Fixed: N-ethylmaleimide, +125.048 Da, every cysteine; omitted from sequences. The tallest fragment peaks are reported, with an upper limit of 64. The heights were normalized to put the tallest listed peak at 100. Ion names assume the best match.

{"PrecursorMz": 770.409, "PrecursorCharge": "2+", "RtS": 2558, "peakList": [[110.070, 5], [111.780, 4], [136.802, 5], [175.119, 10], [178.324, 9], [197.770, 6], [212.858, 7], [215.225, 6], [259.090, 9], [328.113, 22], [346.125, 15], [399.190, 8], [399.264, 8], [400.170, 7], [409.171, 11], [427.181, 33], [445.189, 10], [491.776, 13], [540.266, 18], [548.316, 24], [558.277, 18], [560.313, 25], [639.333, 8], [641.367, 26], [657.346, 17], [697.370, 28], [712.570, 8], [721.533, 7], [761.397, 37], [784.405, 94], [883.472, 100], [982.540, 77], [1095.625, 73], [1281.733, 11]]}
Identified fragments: 175.119: y1+, 560.313: y5+, 697.370: y6+, 784.405: y7+, 883.472: y8+, 982.540: y9+, 491.776: y9++, 1095.625: y10+, 548.316: y10++, 1281.733: y12+, 641.367: y12++, 259.090: b2+, 346.125: b3+, 445.189: b4+, 558.277: b5+, 657.346: b6+, 328.113: b3-H2O+, 427.181: b4-H2O+, 540.266: b5-H2O+, 639.333: b6-H2O+, 761.397: p-H2O++, 110.070: imm. H
Top hit: EESVLVVSHGNTLR
Match confidence: 0.99
Competing matches: none
Modified residues: none | Formula: C65H110N20O23 | Theoretical neutral mass: 1538.8053 Da | Matched intensity: 89% | Precursor neutral mass: 1538.803 Da

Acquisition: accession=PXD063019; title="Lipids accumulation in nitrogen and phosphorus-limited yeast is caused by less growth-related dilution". Organisms in this study: Yarrowia lipolytica and Rhodotorula toruloides. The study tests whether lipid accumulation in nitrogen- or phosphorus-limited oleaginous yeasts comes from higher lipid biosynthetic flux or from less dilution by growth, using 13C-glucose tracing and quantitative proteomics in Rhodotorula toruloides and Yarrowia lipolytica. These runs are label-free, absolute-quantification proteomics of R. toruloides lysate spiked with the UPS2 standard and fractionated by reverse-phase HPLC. Sample conditions: strain: IFO0880; material: cells; method: label-free data-dependent acquisition, Orbitrap Fusion Lumos. Proteolytic enzyme: trypsin. Frag. method: HCD.